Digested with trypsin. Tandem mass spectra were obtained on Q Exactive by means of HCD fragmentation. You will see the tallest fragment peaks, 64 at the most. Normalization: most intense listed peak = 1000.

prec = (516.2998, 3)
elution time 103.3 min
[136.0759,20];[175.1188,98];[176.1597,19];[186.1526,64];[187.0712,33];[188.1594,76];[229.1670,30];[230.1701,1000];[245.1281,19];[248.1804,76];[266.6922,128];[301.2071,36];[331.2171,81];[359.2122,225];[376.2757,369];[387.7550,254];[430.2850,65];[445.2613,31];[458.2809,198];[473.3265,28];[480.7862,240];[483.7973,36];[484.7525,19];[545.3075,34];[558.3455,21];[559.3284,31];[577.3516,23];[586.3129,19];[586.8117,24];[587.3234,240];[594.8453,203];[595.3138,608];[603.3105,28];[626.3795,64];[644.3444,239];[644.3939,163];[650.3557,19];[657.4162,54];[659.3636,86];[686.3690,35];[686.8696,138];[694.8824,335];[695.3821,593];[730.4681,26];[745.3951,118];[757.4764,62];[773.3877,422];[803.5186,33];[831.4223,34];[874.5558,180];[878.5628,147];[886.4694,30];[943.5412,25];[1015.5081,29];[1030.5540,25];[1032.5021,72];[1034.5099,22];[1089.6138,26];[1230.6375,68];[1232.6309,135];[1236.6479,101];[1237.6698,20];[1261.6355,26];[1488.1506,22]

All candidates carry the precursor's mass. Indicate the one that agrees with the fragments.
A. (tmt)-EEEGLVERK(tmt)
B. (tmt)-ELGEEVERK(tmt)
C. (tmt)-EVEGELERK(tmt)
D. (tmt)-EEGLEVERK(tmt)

C ((tmt)-EVEGELERK(tmt)). Number of matched b and y ions: 8 for A, 9 for B, 16 for C and 9 for D.

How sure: 0.99
Peak annotations:
mz,ion
230.1701,intact tag
773.3877,b5
376.2757,y1
387.7550,y4^2+
587.3234,b3
480.7862,y6^2+
644.3444,b4
359.2122,b1
594.8453,y8^2+
458.2809,b2
644.3939,y3-17
266.6922,y2^2+
745.3951,a5
331.2171,y3^2+
430.2850,a2
757.4764,y4-17
545.3075,y7^2+
559.3284,a3
886.4694,b6
1015.5081,b7
1089.6138,y7
943.5412,y6-17
586.8117,b8^2+ isotope
586.3129,b8^2+